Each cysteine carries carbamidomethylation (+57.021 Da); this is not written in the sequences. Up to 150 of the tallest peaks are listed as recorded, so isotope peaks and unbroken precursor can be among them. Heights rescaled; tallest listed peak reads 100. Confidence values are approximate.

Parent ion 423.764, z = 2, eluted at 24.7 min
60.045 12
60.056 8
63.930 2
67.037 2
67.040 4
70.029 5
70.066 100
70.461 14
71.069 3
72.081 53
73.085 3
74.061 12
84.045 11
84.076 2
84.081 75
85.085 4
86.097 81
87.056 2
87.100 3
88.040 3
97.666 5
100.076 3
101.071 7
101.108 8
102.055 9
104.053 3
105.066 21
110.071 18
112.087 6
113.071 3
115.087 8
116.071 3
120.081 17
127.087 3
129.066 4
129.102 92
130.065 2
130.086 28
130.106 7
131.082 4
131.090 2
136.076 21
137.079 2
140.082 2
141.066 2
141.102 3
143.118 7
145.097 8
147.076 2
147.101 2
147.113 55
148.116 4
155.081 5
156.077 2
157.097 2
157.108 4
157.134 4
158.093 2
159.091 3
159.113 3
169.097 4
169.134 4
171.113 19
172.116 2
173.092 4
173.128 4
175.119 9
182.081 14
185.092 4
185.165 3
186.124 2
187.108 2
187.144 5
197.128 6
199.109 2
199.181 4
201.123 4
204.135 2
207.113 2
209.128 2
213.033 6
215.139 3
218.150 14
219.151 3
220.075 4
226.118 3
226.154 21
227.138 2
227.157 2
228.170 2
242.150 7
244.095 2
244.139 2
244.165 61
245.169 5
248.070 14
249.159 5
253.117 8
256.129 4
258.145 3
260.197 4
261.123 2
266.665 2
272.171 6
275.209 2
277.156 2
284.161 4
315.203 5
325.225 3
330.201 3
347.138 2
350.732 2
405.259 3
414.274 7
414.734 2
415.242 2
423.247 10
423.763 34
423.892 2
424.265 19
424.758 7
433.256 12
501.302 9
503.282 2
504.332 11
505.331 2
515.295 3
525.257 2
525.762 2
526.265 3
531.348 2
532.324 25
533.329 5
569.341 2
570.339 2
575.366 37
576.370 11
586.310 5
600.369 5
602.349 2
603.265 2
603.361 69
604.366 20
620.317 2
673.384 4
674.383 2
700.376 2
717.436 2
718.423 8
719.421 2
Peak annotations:
- immonium P, 70.066
- immonium P M+1, 71.069
- immonium V, 72.081
- immonium V M+1, 73.085
- immonium K-NH3, 84.081
- immonium K-NH3 M+1, 85.085
- immonium L/I, 86.097
- immonium L/I M+1, 87.100
- immonium K, 101.108
- immonium R-NH3, 112.087
- y1-H2O, 129.102
- y1-NH3, 130.086
- y1-H2O M+1, 130.106
- y1-NH3 M+1, 131.090
- immonium Y, 136.076
- immonium Y M+1, 137.079
- internal-AP-CO, 141.102
- internal-VA-CO, 143.118
- y1, 147.113
- y1 M+1, 148.116
- internal-AP, 169.097
- internal-VA, 171.113
- internal-VA M+1, 172.116
- y2-H2O, 226.154
- y2-NH3, 227.138
- y2-H2O M+1, 227.157
- y2, 244.165
- y2 M+1, 245.169
- internal-YI-CO, 249.159
- b4++, 266.665
- internal-YI, 277.156
- y3, 315.203
- a3, 405.259
- y4, 414.274
- prec++, 423.763
- prec++ M+1, 424.265
- b3, 433.256
- a4, 504.332
- a4 M+1, 505.331
- b4-NH3, 515.295
- b4, 532.324
- b4 M+1, 533.329
- a5, 575.366
- a5 M+1, 576.370
- b5, 603.361
- b5 M+1, 604.366
Leading candidate: RYIVAPK 0.75
Measured neutral mass: 845.513 Da

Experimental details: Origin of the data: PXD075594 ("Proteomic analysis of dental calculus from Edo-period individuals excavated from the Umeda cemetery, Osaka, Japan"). Sample details: organism: Homo sapiens; material: dental calculus (archaeological). enzyme=trypsin. Note that the data were acquired on Q Exactive Plus with HCD fragmentation.